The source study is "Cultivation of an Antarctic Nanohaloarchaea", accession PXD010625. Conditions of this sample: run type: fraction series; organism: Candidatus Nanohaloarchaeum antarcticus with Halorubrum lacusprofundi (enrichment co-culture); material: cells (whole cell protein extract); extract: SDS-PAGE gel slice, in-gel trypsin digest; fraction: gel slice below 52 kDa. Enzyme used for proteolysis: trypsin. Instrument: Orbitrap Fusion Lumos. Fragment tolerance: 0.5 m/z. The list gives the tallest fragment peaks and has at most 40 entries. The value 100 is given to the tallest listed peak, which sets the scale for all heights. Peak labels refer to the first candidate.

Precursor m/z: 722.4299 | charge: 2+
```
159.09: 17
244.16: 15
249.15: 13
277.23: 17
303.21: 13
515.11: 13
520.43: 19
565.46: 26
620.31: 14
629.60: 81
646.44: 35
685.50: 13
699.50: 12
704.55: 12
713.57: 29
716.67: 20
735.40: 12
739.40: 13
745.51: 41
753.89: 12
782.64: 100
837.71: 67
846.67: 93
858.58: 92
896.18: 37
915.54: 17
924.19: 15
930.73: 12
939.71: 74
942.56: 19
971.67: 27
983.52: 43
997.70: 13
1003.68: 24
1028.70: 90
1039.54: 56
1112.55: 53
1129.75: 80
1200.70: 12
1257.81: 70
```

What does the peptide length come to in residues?
The peptide has 14 residues.

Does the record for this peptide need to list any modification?
No, nothing to report.

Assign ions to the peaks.
646.44 y5, 745.51 y6, 858.58 y7, 971.67 y8, 1028.70 y9, 515.11 y9^2, 1129.75 y10, 565.46 y10^2, 1200.70 y11, 1257.81 y12, 629.60 y12^2, 244.16 b3, 699.50 b8, 159.09 a2, 713.57 precursor-H2O^2

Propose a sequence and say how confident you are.
  SVGATGILVTKIER (99%)

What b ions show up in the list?
b3 and b8.